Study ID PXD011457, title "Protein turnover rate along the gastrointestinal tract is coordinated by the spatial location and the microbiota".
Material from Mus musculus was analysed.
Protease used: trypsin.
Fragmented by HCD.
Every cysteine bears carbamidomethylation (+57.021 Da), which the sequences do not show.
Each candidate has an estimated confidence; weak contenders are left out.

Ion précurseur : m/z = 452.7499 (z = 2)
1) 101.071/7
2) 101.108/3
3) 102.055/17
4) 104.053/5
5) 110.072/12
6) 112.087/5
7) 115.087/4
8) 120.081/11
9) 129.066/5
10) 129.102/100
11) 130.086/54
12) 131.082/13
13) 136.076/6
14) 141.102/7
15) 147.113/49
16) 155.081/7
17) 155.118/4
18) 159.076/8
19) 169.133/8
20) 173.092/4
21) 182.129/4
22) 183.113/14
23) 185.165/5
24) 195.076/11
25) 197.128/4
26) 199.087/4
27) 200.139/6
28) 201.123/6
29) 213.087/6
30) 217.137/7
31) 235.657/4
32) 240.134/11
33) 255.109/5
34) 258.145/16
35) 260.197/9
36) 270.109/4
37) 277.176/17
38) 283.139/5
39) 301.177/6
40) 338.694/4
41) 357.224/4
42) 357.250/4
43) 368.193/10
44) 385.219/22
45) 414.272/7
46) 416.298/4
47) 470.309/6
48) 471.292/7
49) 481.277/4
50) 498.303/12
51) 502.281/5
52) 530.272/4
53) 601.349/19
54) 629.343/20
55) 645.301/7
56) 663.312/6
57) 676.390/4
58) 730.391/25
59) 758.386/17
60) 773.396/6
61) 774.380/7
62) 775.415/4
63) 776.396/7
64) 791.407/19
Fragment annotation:
m/z 147.113: y1 +K
m/z 338.694: y5^2
m/z 791.407: y6 +D
m/z 385.219: b3 +IDR
m/z 498.303: b4 +L
m/z 629.343: b5 +M
m/z 758.386: b6 +E
m/z 129.102: y1-H2O
m/z 130.086: y1-NH3
m/z 258.145: y2-H2O
m/z 773.396: y6-H2O
m/z 774.380: y6-NH3
m/z 368.193: b3-NH3
m/z 481.277: b4-NH3
m/z 201.123: a2
m/z 357.224: a3
m/z 470.309: a4
m/z 601.349: a5
m/z 730.391: a6
m/z 530.272: int. RLME
m/z 101.108: imm(K)
m/z 102.055: imm(E)
m/z 104.053: imm(M)
m/z 112.087: imm(R-NH3)
Match: IDRLMEK (very strong, 98%)
Modified residues: none; Molecular formula: C38H69N11O12S; Theoretical neutral mass: 903.4848 Da; Matched intensity: 62%; Bonds covered: 6 of 6; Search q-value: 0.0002